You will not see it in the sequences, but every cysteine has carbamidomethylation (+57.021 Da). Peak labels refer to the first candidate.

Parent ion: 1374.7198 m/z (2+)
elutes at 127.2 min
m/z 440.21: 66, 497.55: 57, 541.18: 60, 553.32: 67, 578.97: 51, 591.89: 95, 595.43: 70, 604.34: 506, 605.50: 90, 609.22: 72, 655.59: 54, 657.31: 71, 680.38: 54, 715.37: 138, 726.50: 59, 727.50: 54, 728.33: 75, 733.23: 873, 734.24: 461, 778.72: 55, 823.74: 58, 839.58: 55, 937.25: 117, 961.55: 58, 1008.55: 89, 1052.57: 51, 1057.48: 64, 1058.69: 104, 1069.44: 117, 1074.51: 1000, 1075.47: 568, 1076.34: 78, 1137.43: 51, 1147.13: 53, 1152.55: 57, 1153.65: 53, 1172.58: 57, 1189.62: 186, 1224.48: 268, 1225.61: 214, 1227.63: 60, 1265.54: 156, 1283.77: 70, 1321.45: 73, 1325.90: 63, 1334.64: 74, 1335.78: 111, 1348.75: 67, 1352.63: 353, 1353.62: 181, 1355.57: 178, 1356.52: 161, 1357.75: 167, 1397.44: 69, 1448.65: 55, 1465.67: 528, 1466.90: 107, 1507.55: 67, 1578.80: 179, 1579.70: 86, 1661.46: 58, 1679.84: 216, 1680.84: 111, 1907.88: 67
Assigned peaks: y(8)+ (937.25), y(9)+ +A (1008.55), y(11)+ +TD (1224.48), y(12)+ +Q (1352.63), y(13)+ +L (1465.67), y(13)++ (733.23), y(14)+ +L (1578.80), y(15)+ +T (1679.84), y(22)++ (1189.62), b(11)+ (1069.44), b(13)+ +TL (1283.77), y(12)-H2O+ (1334.64), y(13)-NH3+ (1448.65), b(11)-NH3+ (1052.57), b(12)-H2O+ (1152.55), b(13)-H2O+ (1265.54), y(11)+ 13C (1225.61), y(12)+ 13C (1353.62), y(14)+ 13C (1579.70), y(15)+ 13C (1680.84)
Best candidate: LVGTVNAGEEVTLLQTDANTNYAQVK [probable, 90%]
Modifications: none; Elemental formula: C118H194N32O43; Monoisotopic mass: 2747.3978 Da; Precursor error: +9.9 ppm; Backbone bonds with an ion: 8 of 25; From protein: Uncharacterized protein YgiM (ygiM, P0ADU0); Residues: 46-71; Measured neutral mass: 2747.425 Da; Residues whose order the peaks leave open: L1-T4, V5-V11, T16-D17, N19-K26

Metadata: Organism: Escherichia coli. Conditions of this sample: material: cells. Proteolytic enzyme: trypsin. For these measurements the instrument was LTQ Orbitrap Elite and fragmentation was done by CID. Fragment tolerance: 0.5 m/z.